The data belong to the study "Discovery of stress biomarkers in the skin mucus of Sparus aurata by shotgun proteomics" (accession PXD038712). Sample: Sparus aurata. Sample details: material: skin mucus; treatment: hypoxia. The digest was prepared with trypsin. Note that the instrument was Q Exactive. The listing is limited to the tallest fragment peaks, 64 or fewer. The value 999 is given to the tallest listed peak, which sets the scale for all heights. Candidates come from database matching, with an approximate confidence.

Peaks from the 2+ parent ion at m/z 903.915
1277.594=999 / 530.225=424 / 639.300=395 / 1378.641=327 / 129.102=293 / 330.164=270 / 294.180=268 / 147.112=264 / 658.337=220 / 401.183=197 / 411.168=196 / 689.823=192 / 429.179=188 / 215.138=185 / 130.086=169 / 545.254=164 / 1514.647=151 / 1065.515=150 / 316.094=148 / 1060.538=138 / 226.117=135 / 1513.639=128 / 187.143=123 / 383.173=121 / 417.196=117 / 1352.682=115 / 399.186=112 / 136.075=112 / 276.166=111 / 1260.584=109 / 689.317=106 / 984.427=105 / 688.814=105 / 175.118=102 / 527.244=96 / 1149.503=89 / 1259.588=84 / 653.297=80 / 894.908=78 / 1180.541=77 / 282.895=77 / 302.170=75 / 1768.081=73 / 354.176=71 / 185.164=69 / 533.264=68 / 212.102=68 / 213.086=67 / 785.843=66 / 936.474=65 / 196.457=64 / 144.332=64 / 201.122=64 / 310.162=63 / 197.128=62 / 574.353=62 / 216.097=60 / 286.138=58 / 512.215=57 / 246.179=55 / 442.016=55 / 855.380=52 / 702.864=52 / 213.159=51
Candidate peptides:
- C[Pyro-carbamidomethyl]ATITPDEERVEEFK - more likely than not
Ions assigned: y1-H2O 129.102; y1-NH3 130.086; y1 147.112; int(TI-CO) 187.143; int(TI-H2O) 197.128; int(PD) 213.086; int(TI) 215.138; y2 294.180; b3 316.094; a4 401.183; b4-H2O 411.168; b4 429.179; b5-H2O 512.215; b5 530.225; y8(2+) 533.264; y10(2+) 639.300; y11(2+) 689.823; parent-H2O(2+) 894.908; y7 936.474; y8 1065.515; y9 1180.541; y10-H2O 1259.588; y10-H2O iso1 1260.584; y10 1277.594; y11 1378.641; b13 1513.639; b13 iso1 1514.647